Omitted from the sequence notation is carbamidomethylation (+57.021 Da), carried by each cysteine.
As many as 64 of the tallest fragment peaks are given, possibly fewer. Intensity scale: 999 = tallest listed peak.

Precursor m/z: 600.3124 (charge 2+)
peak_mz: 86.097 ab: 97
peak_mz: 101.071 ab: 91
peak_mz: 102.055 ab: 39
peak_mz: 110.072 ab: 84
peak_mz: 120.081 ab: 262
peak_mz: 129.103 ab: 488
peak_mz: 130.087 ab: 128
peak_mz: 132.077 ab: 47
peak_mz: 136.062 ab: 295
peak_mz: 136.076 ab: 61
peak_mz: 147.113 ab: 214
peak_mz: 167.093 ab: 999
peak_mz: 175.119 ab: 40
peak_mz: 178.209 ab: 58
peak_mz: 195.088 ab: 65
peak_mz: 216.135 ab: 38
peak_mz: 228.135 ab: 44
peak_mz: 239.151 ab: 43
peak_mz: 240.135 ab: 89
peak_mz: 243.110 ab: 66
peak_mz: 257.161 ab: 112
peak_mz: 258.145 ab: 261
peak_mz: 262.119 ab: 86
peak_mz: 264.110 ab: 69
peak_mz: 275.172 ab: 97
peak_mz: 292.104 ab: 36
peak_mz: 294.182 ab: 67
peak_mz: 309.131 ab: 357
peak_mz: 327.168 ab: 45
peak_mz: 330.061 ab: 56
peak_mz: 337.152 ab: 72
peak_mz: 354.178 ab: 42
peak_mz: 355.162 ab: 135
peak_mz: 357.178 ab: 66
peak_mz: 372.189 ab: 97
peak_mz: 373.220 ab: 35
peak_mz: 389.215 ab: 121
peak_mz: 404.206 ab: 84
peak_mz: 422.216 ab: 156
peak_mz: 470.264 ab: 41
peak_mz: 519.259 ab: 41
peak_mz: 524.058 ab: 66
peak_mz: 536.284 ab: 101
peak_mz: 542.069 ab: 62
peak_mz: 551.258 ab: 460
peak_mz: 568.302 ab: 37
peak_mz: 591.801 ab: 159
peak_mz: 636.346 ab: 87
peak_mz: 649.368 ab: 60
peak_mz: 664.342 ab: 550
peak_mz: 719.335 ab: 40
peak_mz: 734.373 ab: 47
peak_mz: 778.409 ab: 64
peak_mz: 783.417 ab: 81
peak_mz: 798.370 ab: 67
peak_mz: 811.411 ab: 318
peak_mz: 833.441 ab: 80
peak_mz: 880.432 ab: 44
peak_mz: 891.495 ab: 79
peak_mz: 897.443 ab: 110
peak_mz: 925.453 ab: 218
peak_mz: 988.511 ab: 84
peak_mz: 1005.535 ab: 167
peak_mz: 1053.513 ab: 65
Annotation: 86.097 Imm-L/I, 120.081 Imm-F, 175.119 y1, 372.189 y3-NH3, 389.215 y3, 519.259 y4-NH3, 536.284 y4, 551.258 b5, 591.801 precursor-NH3(2+), 636.346 a6, 649.368 y5, 664.342 b6, 783.417 a7, 811.411 b7
Rank 1: (ac)-E(pyro)GRSPIFVDR (confident, 99%)
Modifications: acetylation on the N-terminus and cyclisation to pyroglutamate on E1
Monoisotopic mass: 1198.6095 Da
Precursor error: +0.6 ppm
Intensity explained: 30%
Neutral mass: 1198.610 Da
Residues whose order the peaks leave open: E1-P5, V8-D9

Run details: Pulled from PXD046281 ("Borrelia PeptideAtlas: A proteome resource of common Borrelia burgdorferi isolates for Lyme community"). The sample analysed here came from Borreliella burgdorferi. Recorded for this sample: run type: fraction series; strain: B31-5A4; extract: total proteome, high pH reversed-phase fractionation; fraction: fraction 2.